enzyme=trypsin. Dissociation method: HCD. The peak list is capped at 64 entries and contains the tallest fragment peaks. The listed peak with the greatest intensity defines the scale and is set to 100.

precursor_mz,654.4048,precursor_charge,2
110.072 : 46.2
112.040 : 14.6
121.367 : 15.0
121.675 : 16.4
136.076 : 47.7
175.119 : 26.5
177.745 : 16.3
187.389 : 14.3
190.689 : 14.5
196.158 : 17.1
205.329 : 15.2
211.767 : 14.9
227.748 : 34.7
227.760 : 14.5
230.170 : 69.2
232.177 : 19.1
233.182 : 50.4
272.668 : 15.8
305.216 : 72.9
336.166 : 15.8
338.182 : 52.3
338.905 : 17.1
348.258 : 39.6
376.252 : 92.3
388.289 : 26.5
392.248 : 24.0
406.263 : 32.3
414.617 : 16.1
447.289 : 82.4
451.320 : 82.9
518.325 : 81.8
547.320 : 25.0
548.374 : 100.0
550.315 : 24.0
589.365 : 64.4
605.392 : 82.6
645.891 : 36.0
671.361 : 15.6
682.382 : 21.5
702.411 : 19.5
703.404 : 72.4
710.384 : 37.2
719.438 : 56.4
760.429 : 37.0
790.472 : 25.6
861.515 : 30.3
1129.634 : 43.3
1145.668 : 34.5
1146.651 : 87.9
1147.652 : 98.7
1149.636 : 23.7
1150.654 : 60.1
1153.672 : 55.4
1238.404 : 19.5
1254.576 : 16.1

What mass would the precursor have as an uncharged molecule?
In daltons, 1306.795, from (m/z − 1.00728) × 2.

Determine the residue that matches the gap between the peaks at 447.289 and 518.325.
The gap equals 71.036 and corresponds to alanine (A), which has a residue mass of 71.037.

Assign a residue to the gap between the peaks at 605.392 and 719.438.
Gap 114.046: asparagine (N), residue mass 114.043.

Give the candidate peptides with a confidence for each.
(+304.21)-AAAANGPK(+304.21)
Match confidence: fairly high, 90%

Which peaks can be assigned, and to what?
305.22  whole tag
348.26  a1
376.25  b1
447.29  b2
451.32  y1
518.33  b3
548.37  y2
589.37  b4
605.39  y3
645.89  precursor-NH3++
702.41  y4-NH3
703.40  b5
719.44  y4
760.43  b6
790.47  y5
861.52  y6

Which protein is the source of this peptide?
Membrane-associated guanylate kinase, WW and PDZ domain-containing protein 1 (MAGI1, Q96QZ7), residues 1341 to 1348.

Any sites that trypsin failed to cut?
No missed sites.

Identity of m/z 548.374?
The ion y2 gives the peak at m/z 548.374; it corresponds to the last 2 residues (PK), charge 1+.

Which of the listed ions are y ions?
y1, y2, y3, y4, y5 and y6.